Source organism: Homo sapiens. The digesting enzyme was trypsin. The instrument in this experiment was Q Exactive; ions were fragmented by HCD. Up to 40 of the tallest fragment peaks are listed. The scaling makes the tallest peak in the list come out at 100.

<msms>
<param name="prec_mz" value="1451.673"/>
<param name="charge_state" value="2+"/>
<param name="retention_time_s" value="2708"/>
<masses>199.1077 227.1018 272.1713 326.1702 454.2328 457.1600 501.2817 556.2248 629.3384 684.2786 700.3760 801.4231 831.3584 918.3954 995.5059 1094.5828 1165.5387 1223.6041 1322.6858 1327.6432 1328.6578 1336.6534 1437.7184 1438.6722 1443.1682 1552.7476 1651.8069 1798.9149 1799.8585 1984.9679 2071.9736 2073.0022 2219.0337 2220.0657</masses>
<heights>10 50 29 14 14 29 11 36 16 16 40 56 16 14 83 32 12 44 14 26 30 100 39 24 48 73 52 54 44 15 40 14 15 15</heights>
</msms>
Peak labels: y2 at 272.1713; y4 at 501.2817; y5 at 629.3384; y6 at 700.3760; y7 at 801.4231; y8 at 995.5059; y9 at 1094.5828; y10 at 1223.6041; y11 at 1322.6858; y12 at 1437.7184; y13 at 1552.7476; y14 at 1651.8069; y16 at 1984.9679; y17 at 2071.9736; y18 at 2219.0337; y22(2+) at 1336.6534; b4 at 457.1600; b5 at 556.2248; b6 at 684.2786; b7 at 831.3584; b8 at 918.3954; y19-NH3(2+) at 1165.5387; y22-H2O(2+) at 1327.6432; precursor-NH3(2+) at 1443.1682; internal PE-CO at 199.1077; internal PE at 227.1018; internal PEV at 326.1702; internal PEVQ at 454.2328
Proposed peptide: DDPEVQFSWFVDDVEVH[Carbamidomethyl]TAQTQPR (0.90)
Modifications: carbamidomethylation on H17 | Molecular formula: C128H184N34O44 | Calculated mass: 2901.3206 Da | Backbone bonds with an ion: 18 of 23 | Residues the ladder does not order: P3-E4, W9-F10, T21-Q22, P23-R24